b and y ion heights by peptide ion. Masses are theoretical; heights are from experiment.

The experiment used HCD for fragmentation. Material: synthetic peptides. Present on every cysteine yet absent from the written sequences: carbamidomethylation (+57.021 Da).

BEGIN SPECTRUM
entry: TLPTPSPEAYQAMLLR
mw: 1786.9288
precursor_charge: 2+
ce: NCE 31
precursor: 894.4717
peak_mz  rel_int  annotation
175.119  50  y1
215.139  100  b2
288.203  30  y2
312.192  20  b3
401.287  40  y3
532.328  40  y4
596.313  999  y10 2+
603.365  90  y5
639.829  120  y11 2+
688.356  539  y12 2+
731.423  120  y6
738.879  140  y13 2+
787.406  140  y14 2+
843.948  20  y15 2+
894.487  200  y7
965.524  210  y8
1094.566  80  y9
1191.619  599  y10
1278.651  170  y11
1375.704  849  y12
1476.752  100  y13
1573.804  190  y14
END SPECTRUM

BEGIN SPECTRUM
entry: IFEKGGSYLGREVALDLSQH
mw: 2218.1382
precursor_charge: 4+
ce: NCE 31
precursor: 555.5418
peak_mz  rel_int  annotation
156.077  999  y1
242.629  50  y4 2+
261.160  200  b2
284.135  100  y2
356.685  20  y6 2+
371.167  470  y3
390.202  50  b3
446.566  30  b12 3+
479.589  40  b13 3+
484.251  360  y4
498.263  120  b9 2+
503.268  20  b14 3+
518.297  20  b4
575.319  40  b5
599.278  529  y5
604.825  30  b11 2+
610.655  370  y17 3+
612.820  350  y11 2+
632.340  20  b6
653.669  170  y18 3+
669.362  390  y12 2+
702.692  769  y19 3+
712.362  130  y6
718.880  250  b13 2+
719.372  240  b7
750.894  70  y13 2+
754.399  549  b14 2+
783.400  60  y7
794.410  30  y14 2+
810.941  50  b15 2+
822.921  30  y15 2+
851.431  370  y16 2+
868.454  270  b16 2+
882.436  110  b8
915.479  110  y17 2+
END SPECTRUM

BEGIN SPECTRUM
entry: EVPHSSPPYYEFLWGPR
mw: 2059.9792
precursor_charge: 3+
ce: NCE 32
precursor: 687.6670
peak_mz  rel_int  annotation
165.100  10  y3 2+
175.119  100  y1
229.118  60  b2
258.140  20  y4 2+
272.172  130  y2
314.682  10  y5 2+
326.171  20  b3
329.193  669  y3
367.677  130  b7 2+
416.203  130  b8 2+
463.230  40  b4
497.735  50  b9 2+
515.273  999  y4
550.262  50  b5
579.267  70  b10 2+
628.357  470  y5
637.294  170  b6
643.788  80  b11 2+
664.327  10  y10 2+
712.854  50  y11 2+
717.322  30  b12 2+
734.347  60  b7
775.425  629  y6
904.468  430  y7
966.476  40  y16 2+
994.463  300  b9
1067.531  280  y8
1157.526  60  b10
1230.594  70  y9
1286.569  90  b11
1327.647  30  y10
1433.637  20  b12
1546.721  10  b13
END SPECTRUM

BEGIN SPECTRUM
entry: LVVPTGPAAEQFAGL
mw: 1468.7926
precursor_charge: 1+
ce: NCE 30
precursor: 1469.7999
peak_mz  rel_int  annotation
213.160  80  b2
260.160  20  y3
312.228  40  b3
407.229  30  y4
535.287  70  y5
567.350  50  b6
664.330  30  y6
806.477  150  b9
903.457  250  y9
935.520  60  b10
960.479  230  y10
1061.526  30  y11
1063.578  100  b11
1158.579  999  y12
1210.647  90  b12
1257.647  160  y13
1281.684  70  b13
1338.705  20  b14
END SPECTRUM

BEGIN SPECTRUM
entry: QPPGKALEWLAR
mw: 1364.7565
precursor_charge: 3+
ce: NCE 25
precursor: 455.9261
peak_mz  rel_int  annotation
175.119  46  y1
246.156  115  y2
273.163  34  y4 2+
359.240  149  y3
493.793  34  y8 2+
522.303  126  y9 2+
545.319  287  y4
570.830  999  y10 2+
596.330  57  b11 2+
619.356  23  y11 2+
674.362  138  y5
787.446  46  y6
858.483  46  y7
END SPECTRUM

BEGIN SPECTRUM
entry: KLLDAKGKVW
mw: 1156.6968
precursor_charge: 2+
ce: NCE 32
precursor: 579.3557
peak_mz  rel_int  annotation
205.097  999  y1
242.186  196  b2
304.166  339  y2
344.711  71  y6 2+
355.270  89  b3
427.777  250  b8 2+
458.766  196  y8 2+
470.297  161  b4
477.311  963  b9 2+
489.282  161  y4
515.308  178  y9 2+
617.377  161  y5
669.429  125  b6
688.414  232  y6
726.451  196  b7
854.546  321  b8
916.525  749  y8
953.614  250  b9
1029.609  339  y9
END SPECTRUM

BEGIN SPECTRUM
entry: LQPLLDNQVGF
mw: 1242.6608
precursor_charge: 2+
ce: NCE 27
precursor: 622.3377
peak_mz  rel_int  annotation
166.086  909  y1
223.108  999  y2
242.150  639  b2
322.176  120  y3
339.203  50  b3
450.235  30  y4
452.287  140  b4
564.278  20  y5
565.371  180  b5
679.305  30  y6
680.398  60  b6
792.389  80  y7
794.441  60  b7
905.473  100  y8
922.499  450  b8
1002.525  180  y9
1021.568  140  b9
1078.589  80  b10
END SPECTRUM

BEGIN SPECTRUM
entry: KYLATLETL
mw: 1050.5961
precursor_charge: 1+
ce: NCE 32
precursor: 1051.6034
peak_mz  rel_int  annotation
405.250  380  b3
476.287  669  b4
577.334  629  b5
690.419  619  b6
819.461  999  b7
920.509  569  b8
END SPECTRUM

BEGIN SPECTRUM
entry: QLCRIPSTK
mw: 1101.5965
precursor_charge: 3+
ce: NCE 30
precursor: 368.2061
peak_mz  rel_int  annotation
147.113  593  y1
216.626  187  y4 2+
242.150  16  b2
248.160  562  y2
335.193  546  y3
351.219  125  y6 2+
428.229  16  b7 2+
431.234  406  y7 2+
432.245  999  y4
478.753  234  b8 2+
487.776  125  y8 2+
545.329  47  y5
558.282  109  b4
END SPECTRUM

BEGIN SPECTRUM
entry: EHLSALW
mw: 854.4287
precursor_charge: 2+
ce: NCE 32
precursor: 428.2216
peak_mz  rel_int  annotation
205.097  999  y1
267.109  649  b2
318.181  70  y2
380.193  569  b3
467.225  180  b4
538.262  649  b5
651.346  300  b6
END SPECTRUM